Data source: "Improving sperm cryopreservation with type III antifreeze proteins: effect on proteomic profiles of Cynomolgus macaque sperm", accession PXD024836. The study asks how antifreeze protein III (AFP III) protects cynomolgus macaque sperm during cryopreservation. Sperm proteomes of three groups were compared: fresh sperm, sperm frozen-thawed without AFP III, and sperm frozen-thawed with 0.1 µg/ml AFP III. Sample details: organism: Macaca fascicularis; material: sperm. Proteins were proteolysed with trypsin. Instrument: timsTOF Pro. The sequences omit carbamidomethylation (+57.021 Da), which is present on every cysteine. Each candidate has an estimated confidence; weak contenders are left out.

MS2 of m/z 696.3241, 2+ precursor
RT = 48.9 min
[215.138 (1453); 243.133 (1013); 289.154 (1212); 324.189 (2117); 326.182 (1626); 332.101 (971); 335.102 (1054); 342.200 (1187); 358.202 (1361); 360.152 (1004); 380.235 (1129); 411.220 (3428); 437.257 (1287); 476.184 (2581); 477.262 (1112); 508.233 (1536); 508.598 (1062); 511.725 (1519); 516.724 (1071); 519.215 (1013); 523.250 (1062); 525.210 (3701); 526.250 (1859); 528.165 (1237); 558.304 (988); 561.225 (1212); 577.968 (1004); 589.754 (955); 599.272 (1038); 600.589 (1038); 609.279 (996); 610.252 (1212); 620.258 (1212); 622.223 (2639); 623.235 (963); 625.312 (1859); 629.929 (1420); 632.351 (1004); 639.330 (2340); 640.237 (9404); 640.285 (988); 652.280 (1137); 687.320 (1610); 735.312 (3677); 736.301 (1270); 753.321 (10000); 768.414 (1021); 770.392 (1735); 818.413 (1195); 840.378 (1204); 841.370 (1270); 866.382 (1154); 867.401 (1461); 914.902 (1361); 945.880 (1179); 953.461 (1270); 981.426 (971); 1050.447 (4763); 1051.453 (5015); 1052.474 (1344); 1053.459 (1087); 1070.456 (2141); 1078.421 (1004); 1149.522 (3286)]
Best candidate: EIVS[-18.0106]DLIDSCMK
Confidence: moderate
Not ruled out: EIVSD[-18.0106]LIDSCMK (very weak)
The site of the modification is ambiguous.
Neutral mass: 1390.634 Da
Assigned peaks for the first candidate:
215.138	a2
243.133	b2
324.189	b3-H2O
342.200	b3
411.220	b4
508.233	b5-H2O
516.724	y9-H2O++
525.210	y4
526.250	b5
622.223	y5-H2O
639.330	b6
640.237	y5
687.320	precursor-H2O++
735.312	y6-H2O
736.301	y6-NH3
753.321	y6
981.426	y8
1050.447	y9
1051.453	y9 isotope
1149.522	y10